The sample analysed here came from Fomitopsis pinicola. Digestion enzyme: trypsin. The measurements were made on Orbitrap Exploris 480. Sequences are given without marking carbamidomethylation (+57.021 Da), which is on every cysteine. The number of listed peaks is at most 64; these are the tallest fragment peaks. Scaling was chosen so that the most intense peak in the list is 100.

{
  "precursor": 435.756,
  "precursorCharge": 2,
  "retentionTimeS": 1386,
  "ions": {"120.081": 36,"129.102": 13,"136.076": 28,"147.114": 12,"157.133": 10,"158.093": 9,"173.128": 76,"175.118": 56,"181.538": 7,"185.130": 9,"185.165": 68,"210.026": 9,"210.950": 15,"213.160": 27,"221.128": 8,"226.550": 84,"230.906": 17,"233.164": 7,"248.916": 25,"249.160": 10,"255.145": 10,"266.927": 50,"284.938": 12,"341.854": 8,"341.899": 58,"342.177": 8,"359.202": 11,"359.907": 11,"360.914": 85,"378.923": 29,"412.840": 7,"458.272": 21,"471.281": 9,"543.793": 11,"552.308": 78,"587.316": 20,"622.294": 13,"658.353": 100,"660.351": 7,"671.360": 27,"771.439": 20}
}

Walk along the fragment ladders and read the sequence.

With m/z 435.756 and charge 2+, the precursor has a neutral mass of 869.497 Da.

y-ion series, C-terminus onward, starting at 19.018 (water plus a proton):
y1 175.118: +156.100 = R
y3 359.202: +184.084 = a gap (could be P + S, in either order)
y4 458.272: +99.070 = V
y5 587.316: +129.044 = E
y6 658.353: +71.037 = A
y7 771.439: +113.086 = L/I
Subtract the last y ion from the whole peptide (MH+): 99.07 = V

The steps fix VLAEV{184.084}R, where a mass stands for residues that they leave open. Leu and Ile weigh the same, so both are written L.

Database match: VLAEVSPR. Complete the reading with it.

184.084 Da is SP, whose residues add up to 184.085.
Whole peptide: calculated 869.497 Da, measured 869.497.

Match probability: 0.99
Identified fragments: 175.118 is y1, 359.202 is y3, 458.272 is y4, 587.316 is y5, 658.353 is y6, 771.439 is y7, 213.160 is b2, 158.093 is y1-NH3, 255.145 is y2-NH3, 342.177 is y3-NH3, 221.128 is y4-NH3++, 185.165 is a2